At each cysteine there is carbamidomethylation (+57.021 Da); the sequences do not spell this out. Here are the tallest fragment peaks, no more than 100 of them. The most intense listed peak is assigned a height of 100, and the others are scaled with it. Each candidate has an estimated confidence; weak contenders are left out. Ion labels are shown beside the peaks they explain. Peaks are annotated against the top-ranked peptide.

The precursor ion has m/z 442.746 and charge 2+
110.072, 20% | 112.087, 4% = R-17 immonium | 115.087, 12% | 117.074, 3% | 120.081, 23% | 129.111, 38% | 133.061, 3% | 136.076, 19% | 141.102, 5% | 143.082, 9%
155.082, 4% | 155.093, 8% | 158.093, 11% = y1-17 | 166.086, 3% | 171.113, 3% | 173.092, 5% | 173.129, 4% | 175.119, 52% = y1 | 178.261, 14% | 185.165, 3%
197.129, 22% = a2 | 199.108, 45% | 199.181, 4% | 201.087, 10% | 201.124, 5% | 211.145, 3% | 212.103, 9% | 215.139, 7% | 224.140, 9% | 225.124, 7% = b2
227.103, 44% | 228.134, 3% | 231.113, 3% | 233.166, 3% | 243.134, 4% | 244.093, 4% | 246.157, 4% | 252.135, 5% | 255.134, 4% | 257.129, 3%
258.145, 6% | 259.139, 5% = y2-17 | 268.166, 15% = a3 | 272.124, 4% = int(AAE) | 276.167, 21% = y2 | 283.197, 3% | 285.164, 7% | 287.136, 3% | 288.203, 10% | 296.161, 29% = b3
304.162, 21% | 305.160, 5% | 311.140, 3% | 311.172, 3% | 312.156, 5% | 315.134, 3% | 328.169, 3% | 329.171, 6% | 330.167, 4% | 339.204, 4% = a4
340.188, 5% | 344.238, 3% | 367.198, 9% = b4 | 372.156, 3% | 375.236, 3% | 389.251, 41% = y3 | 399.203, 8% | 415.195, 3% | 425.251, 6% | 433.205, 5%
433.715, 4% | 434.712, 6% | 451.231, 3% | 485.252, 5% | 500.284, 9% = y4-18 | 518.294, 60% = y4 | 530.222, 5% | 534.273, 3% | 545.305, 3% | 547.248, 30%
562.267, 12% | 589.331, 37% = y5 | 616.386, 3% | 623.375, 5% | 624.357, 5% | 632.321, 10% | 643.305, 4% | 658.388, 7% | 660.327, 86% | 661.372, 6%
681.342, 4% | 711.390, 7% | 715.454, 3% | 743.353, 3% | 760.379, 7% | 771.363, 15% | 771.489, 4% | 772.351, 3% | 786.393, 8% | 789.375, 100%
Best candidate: (pyro)-QLAAEITR
Probability correct: 0.99
Modified residues: cyclisation to pyroglutamate on the N-terminus
Theoretical neutral mass: 883.4763 Da
Taxon: Rhizobium etli

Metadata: Sample organism: Rhizobium etli CFN 42. Sample details: strain: CFN42; material: free-living cells; setting: free-living culture; time: 6 h growth; medium: minimal medium with ammonium chloride and succinate. Proteolysis: trypsin. Measured on LTQ (HCD).